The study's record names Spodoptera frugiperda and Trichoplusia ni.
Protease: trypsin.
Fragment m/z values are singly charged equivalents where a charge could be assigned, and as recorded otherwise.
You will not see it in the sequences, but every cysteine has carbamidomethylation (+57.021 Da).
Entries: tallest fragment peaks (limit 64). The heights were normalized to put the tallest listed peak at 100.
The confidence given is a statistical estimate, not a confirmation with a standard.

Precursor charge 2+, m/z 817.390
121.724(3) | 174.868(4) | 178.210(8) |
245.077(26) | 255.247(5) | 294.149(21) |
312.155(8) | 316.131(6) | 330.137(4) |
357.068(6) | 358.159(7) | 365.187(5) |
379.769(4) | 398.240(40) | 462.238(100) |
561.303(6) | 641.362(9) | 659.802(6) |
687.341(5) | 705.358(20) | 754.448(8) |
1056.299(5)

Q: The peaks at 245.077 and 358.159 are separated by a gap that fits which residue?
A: The separation is 113.082, consistent with leucine or isoleucine (L/I) at residue mass 113.084.

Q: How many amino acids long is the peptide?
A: The peptide is 15 residues long.

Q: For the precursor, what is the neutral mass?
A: Result 1632.765 Da; calc: (m/z − 1.00728) × 2.

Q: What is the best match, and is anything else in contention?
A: EDIESNQLGSVPAM(ox)K
Est. probability: 0.99

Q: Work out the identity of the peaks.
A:
mz,ion
245.08,b2
294.15,y2
316.13,PAM(ox) internal
358.16,b3
365.19,y3
398.24,y4-CH4SO
462.24,y4
561.30,y5
641.36,y7-CH4SO
687.34,y7-H2O
705.36,y7
754.45,y8-CH4SO

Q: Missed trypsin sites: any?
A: None were missed.

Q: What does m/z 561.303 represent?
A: m/z 561.303, ion y5, the last 5 residues (VPAMK), charge 1+.

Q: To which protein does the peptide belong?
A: Lariat debranching enzyme isoform X1 (LOC113501358, A0A7E5WC40, Trichoplusia ni), residues 198 to 212.